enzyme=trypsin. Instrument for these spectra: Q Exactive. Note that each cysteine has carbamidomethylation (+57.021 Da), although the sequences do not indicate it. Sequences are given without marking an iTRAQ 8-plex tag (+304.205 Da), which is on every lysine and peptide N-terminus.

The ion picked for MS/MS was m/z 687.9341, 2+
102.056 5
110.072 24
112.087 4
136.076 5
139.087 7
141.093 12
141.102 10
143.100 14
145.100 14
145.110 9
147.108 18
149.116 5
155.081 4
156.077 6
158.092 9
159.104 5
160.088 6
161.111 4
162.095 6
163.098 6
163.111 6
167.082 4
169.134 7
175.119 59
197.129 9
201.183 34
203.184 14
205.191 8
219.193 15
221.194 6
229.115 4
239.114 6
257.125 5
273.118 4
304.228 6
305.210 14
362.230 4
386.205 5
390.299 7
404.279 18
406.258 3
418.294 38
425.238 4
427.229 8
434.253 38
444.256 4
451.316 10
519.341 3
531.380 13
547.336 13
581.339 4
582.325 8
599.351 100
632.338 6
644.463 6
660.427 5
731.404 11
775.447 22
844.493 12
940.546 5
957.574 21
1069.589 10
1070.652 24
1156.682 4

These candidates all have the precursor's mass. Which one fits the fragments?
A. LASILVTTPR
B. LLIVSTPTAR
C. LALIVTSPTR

Chosen: B (LLIVSTPTAR). Matching the b and y ions to the spectrum gives 3 for A, 9 for B and 3 for C.

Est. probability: 99%
Fragment ions:
m/z 112.09: imm. R-NH3
m/z 158.09: y1-NH3
m/z 175.12: y1
m/z 305.21: whole tag
m/z 390.30: a1
m/z 418.29: b1
m/z 427.23: y4-NH3
m/z 444.26: y4
m/z 531.38: b2
m/z 632.34: y6
m/z 644.46: b3
m/z 731.40: y7
m/z 844.49: y8
m/z 940.55: y9-NH3
m/z 957.57: y9